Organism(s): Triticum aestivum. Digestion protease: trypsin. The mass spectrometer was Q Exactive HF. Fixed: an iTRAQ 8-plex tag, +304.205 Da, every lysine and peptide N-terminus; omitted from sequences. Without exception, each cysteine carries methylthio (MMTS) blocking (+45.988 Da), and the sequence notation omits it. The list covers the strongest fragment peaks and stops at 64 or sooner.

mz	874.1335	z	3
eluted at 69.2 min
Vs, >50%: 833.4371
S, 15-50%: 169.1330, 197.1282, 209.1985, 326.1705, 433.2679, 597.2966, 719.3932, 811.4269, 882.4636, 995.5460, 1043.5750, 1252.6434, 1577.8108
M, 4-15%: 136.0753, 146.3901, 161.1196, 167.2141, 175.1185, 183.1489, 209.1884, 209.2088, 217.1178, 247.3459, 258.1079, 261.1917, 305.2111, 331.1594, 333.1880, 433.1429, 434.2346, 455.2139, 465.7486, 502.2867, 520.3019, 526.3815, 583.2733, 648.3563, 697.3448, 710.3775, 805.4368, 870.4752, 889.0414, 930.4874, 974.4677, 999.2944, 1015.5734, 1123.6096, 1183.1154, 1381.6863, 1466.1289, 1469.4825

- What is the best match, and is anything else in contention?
  #1 QSQANPLPVEEQIATIYTGTR (99%)

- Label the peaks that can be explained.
  136.0753 immonium Y, 169.1330 int(PV-CO), 175.1185 y1, 197.1282 int(PV), 258.1079 int(EQ), 305.2111 cleaved tag, 326.1705 int(PVE), 333.1880 y3, 433.2679 b1, 434.2346 y4, 455.2139 int(PVEE), 502.2867 b2-H2O, 520.3019 b2, 583.2733 int(PVEEQ), 597.2966 y5, 648.3563 b3, 710.3775 y6, 719.3932 b4, 811.4269 y7, 833.4371 b5, 882.4636 y8, 930.4874 b6, 995.5460 y9, 1015.5734 a7, 1043.5750 b7, 1123.6096 y10, 1252.6434 y11, 1381.6863 y12, 1577.8108 y14

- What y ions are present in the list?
  y1, y3, y4, y5, y6, y7, y8, y9, y10, y11, y12 and y14.